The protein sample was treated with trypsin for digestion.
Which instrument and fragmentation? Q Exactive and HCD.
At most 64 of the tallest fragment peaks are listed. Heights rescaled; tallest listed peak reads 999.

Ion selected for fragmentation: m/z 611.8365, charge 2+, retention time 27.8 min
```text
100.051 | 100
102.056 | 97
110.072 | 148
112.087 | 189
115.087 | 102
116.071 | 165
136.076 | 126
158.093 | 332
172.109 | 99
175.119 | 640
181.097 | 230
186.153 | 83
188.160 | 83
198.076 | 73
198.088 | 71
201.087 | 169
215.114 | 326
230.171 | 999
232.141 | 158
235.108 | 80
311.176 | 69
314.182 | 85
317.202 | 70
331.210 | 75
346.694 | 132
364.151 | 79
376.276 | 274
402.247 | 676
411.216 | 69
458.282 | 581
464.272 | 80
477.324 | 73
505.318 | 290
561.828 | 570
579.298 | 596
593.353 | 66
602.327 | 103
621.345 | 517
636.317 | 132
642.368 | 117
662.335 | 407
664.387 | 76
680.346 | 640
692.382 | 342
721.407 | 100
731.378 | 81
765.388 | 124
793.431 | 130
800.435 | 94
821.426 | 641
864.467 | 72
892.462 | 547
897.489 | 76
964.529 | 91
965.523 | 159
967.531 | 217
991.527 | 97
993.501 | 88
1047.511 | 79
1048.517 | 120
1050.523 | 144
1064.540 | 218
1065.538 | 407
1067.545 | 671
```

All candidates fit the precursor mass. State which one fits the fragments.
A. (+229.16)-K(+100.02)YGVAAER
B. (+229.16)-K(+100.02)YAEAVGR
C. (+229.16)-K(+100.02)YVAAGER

B = (+229.16)-K(+100.02)YAEAVGR.

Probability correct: 0.90
Fragment matches: 102.056 is Imm-E, 112.087 is Imm-R-NH3, 136.076 is Imm-Y, 158.093 is y1-NH3, 175.119 is y1, 215.114 is y2-NH3, 230.171 is whole tag, 232.141 is y2, 314.182 is y3-NH3, 331.210 is y3, 364.151 is YAE internal, 402.247 is y4, 411.216 is b4++, 458.282 is b1, 593.353 is a2, 602.327 is y6, 621.345 is b2, 664.387 is a3, 692.382 is b3, 765.388 is y7, 793.431 is a4, 821.426 is b4, 864.467 is a5, 892.462 is b5, 991.527 is b6